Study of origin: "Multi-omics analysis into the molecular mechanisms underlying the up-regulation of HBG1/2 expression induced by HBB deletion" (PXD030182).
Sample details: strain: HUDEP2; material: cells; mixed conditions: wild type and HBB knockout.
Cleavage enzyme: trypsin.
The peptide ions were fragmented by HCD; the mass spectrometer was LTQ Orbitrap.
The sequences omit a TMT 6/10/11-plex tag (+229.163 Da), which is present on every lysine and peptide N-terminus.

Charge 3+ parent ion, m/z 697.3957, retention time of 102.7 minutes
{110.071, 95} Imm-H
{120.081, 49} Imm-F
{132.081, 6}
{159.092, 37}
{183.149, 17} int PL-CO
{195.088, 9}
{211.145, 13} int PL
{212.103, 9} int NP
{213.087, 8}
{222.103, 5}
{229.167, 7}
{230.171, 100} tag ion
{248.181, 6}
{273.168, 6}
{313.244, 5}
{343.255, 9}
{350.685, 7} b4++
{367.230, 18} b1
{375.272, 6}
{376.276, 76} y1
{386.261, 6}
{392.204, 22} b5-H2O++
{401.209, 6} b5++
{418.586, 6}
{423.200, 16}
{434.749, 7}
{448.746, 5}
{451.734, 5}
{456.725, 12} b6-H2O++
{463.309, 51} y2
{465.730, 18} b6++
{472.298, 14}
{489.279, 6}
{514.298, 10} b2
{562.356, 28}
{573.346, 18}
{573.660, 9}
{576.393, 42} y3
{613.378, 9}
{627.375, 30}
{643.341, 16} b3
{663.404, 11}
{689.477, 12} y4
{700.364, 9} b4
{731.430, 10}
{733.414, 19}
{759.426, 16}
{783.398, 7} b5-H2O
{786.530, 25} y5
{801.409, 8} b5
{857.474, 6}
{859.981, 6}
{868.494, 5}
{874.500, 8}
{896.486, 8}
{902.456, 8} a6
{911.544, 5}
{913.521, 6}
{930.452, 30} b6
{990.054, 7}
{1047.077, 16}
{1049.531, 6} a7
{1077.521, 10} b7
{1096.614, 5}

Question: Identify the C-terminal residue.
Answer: It is lysine (K).

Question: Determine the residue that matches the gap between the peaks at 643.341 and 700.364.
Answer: Observed difference: 57.023. Matching residue: glycine (G). Residue mass: 57.021.

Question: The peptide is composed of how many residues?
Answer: The peptide has 14 residues.

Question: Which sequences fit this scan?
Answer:
- HFEGTEFLNPLISK, 0.99